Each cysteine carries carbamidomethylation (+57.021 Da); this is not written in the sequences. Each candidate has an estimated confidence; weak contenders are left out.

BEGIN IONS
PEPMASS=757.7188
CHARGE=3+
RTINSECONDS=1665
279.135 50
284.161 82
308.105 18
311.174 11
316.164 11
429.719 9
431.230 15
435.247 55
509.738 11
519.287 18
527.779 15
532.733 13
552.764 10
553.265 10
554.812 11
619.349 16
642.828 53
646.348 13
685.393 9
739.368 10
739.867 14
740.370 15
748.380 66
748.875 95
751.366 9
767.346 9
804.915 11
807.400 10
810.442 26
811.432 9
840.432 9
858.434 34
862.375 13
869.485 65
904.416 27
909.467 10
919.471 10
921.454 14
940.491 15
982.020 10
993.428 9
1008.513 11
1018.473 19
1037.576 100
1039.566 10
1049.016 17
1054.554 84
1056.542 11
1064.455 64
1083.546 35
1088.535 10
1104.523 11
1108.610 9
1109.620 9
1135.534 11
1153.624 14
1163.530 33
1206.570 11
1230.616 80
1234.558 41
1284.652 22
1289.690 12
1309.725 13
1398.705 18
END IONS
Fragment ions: y8²⁺ = 435.247, y10²⁺ = 519.287, b8²⁺ = 532.733, y11²⁺ = 554.812, y6 = 685.393, y8 = 869.485, b7 = 993.428, y10 = 1037.576, b19²⁺ = 1049.016, b8 = 1064.455, y11 = 1108.610, y11 iso1 = 1109.620, a9 = 1135.534, b9 = 1163.530, a10 = 1206.570, b10 = 1234.558
Proposed peptide: ERYWWDGAVAPAPSSVQPVR (strong, 90%)
PTMs: none
Formula: C104H151N29O29
Monoisotopic mass: 2270.1232 Da
Error: +5.0 ppm
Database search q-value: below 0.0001
Species: Myxococcus xanthus
Neutral mass: 2270.135 Da
Residues whose order the peaks leave open: E1-G7, P11-A12, P13-S14, S15-V19

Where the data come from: The sample analysed here came from Myxococcus xanthus DK 1622. Sample conditions: strain: DK1622 background; material: cells. The peptides come from proteins digested with trypsin. Fragmentation was carried out by HCD, with Orbitrap Exploris 480 as the instrument.